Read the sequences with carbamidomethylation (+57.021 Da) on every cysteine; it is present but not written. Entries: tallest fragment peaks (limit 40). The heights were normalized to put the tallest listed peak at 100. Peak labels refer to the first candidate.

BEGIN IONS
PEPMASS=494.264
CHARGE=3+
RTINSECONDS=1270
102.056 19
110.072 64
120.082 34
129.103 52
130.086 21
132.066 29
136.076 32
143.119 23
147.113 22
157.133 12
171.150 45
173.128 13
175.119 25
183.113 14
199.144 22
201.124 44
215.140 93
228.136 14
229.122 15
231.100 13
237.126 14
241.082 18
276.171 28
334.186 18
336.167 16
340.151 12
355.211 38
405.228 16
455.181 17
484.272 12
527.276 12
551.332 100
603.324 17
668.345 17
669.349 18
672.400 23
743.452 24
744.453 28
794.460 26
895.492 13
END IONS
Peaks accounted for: 147.113 (y1), 355.211 (y3), 551.332 (y5), 276.171 (y5++), 794.460 (y8), 895.492 (y9), 129.103 (y1-H2O), 130.086 (y1-NH3), 201.124 (y2-NH3), 603.324 (y12-NH3++), 241.082 (b2-H2O), 340.151 (b3-H2O), 455.181 (b4-H2O), 102.056 (a1), 231.100 (a2), 215.140 (internal-LT), 334.186 (internal-PVH), 405.228 (internal-PVHA), 110.072 (imm. H)
Match: EEVDLTGSVPVHAK (fairly confident, 90%)
Modified residues: none
Chemical formula: C64H105N17O23
Calculated mass: 1479.7569 Da
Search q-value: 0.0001
Protein's organism: Homo sapiens
Neutral mass: 1479.770 Da
Order not fixed by the main ion series: E1-L5, G7-V9, P10-V11, H12-A13

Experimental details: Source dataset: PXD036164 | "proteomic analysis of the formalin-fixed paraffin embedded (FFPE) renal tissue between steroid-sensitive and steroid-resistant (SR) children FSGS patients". The origin of the sample is Homo sapiens. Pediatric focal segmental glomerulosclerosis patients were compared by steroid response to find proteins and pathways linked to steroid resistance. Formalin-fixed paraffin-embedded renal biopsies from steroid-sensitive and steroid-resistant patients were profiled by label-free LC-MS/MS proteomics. Sample conditions: material: kidney biopsy, formalin-fixed paraffin-embedded; clinical group: focal segmental glomerulosclerosis (children). Peptides were produced with trypsin as the protease. Mass spectrometer Q Exactive HF, fragmentation HCD.